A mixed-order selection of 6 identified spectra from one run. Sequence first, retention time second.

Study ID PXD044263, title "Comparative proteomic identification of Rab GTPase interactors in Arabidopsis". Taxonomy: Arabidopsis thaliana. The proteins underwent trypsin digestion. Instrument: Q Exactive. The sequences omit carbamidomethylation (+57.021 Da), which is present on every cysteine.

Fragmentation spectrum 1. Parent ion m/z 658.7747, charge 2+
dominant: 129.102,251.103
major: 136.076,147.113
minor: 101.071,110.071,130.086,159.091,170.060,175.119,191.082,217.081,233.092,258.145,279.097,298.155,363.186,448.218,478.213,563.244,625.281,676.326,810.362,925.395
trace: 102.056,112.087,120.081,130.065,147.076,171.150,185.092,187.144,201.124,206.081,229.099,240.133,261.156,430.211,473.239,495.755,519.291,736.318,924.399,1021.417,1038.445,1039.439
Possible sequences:
* DYNNGQFDSEK, probability 99%
Fragment ions: [(101.071, "imm(Q)"), (102.056, "imm(E)"), (120.081, "imm(F)"), (129.102, "y1-H2O"), (130.086, "y1-NH3"), (136.076, "imm(Y)"), (147.113, "y1"), (217.081, "SE internal"), (251.103, "a2"), (258.145, "y2-H2O"), (279.097, "b2"), (363.186, "y3"), (478.213, "y4"), (625.281, "y5"), (736.318, "y6-NH3"), (810.362, "y7"), (924.399, "y8"), (1021.417, "y9-NH3"), (1038.445, "y9")]
Retention time: 34.4 min

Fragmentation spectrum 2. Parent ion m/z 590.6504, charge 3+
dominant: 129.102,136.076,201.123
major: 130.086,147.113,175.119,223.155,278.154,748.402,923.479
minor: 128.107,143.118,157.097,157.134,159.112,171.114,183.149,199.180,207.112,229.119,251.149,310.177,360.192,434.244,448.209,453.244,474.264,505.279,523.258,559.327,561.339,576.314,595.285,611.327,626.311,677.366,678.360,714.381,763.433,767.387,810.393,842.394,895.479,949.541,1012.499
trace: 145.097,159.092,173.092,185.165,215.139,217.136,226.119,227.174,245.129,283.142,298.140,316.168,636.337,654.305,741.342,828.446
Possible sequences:
* GVMITHGNLVATAAGVMK, probability 99%
Fragment ions: [(129.102, "a2"), (130.086, "y1-NH3"), (143.118, "VA-CO internal"), (145.097, "AT-CO internal"), (147.113, "y1"), (157.097, "b2"), (171.114, "VA internal"), (173.092, "AT internal"), (215.139, "IT internal"), (217.136, "MI-CO internal"), (245.129, "MI internal"), (278.154, "y2"), (360.192, "y3-NH3"), (434.244, "y4"), (505.279, "y5"), (576.314, "y6"), (677.366, "y7"), (748.402, "y8"), (810.393, "b8"), (895.479, "a9"), (923.479, "b9")]
Retention time: 63.5 min

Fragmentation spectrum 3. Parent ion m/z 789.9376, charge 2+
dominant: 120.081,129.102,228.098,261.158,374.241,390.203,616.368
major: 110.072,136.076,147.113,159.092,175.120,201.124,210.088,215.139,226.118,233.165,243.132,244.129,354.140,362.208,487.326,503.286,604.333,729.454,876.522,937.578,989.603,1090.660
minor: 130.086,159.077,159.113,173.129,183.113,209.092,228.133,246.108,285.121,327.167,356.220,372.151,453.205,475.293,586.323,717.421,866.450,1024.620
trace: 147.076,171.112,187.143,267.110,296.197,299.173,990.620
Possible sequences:
* GSTGSVTLFIEILNK, probability 99%
Fragment ions: [(120.081, "imm(F)"), (129.102, "y1-H2O"), (130.086, "y1-NH3"), (147.113, "y1"), (159.077, "TG internal"), (173.129, "VT-CO internal"), (183.113, "VT-H2O internal"), (187.143, "TL-CO internal"), (201.124, "VT internal"), (215.139, "TL internal"), (228.098, "b3-H2O"), (228.133, "LN internal"), (244.129, "y2-NH3"), (246.108, "b3"), (261.158, "y2"), (285.121, "b4-H2O"), (356.220, "IEI internal"), (362.208, "TLF internal"), (372.151, "b5-H2O"), (374.241, "y3"), (390.203, "FIE internal"), (475.293, "TLFI internal"), (487.326, "y4"), (503.286, "LFIE internal"), (616.368, "y5"), (729.454, "y6"), (876.522, "y7"), (989.603, "y8"), (1090.660, "y9")]
Retention time: 92.1 min

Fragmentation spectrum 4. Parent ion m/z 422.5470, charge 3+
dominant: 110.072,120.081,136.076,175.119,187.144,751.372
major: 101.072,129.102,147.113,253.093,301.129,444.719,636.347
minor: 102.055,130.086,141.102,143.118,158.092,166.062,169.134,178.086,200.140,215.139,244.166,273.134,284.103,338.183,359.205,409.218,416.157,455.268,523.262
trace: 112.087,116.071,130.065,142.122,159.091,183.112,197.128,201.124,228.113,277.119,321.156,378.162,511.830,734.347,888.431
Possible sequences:
* TLYHDLNAYR, probability 99%
Fragment ions: [(110.072, "imm(H)"), (112.087, "imm(R-NH3)"), (136.076, "imm(Y)"), (158.092, "y1-NH3"), (175.119, "y1"), (187.144, "a2"), (197.128, "b2-H2O"), (215.139, "b2"), (253.093, "HD internal"), (273.134, "YH-CO internal"), (301.129, "YH internal"), (321.156, "y2-NH3"), (338.183, "y2"), (409.218, "y3"), (416.157, "YHD internal"), (444.719, "y7^2+"), (523.262, "y4"), (636.347, "y5"), (734.347, "y6-NH3"), (751.372, "y6"), (888.431, "y7")]
Retention time: 46.5 min

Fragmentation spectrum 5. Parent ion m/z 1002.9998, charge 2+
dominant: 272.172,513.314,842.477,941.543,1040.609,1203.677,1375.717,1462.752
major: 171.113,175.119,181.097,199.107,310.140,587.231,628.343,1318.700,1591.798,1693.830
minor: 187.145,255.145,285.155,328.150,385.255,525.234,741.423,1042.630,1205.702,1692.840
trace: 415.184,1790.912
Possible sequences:
* GGTPTESGDYVVTLDQIPR, probability 99%
Fragment ions: [(171.113, "TP-CO internal"), (175.119, "y1"), (181.097, "TP-H2O internal"), (199.107, "TP internal"), (255.145, "y2-NH3"), (272.172, "y2"), (310.140, "PTE-H2O internal"), (328.150, "PTE internal"), (385.255, "y3"), (415.184, "PTES internal"), (513.314, "y4"), (525.234, "b6-H2O"), (587.231, "PTESGD internal"), (628.343, "y5"), (741.423, "y6"), (842.477, "y7"), (941.543, "y8"), (1040.609, "y9"), (1203.677, "y10"), (1318.700, "y11"), (1375.717, "y12"), (1462.752, "y13"), (1591.798, "y14"), (1692.840, "y15"), (1693.830, "y15 isotope")]
Retention time: 70.4 min

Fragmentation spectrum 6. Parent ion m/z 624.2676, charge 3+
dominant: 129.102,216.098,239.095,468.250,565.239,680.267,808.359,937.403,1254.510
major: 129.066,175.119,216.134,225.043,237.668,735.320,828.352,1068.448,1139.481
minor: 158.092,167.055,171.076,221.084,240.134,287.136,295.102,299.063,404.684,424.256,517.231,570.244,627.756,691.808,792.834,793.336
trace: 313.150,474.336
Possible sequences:
* TNADSKDAMEKDCTER, probability 99%
Fragment ions: [(158.092, "y1-NH3"), (175.119, "y1"), (216.098, "b2"), (216.134, "SK internal"), (287.136, "b3"), (404.684, "y6^2+"), (565.239, "y4"), (570.244, "y9^2+"), (627.756, "y10^2+"), (680.267, "y5"), (691.808, "y11^2+"), (735.320, "y12^2+"), (792.834, "y13^2+"), (793.336, "y13^2+ isotope"), (808.359, "y6"), (828.352, "y14^2+"), (937.403, "y7"), (1068.448, "y8"), (1139.481, "y9"), (1254.510, "y10")]
Retention time: 23.4 min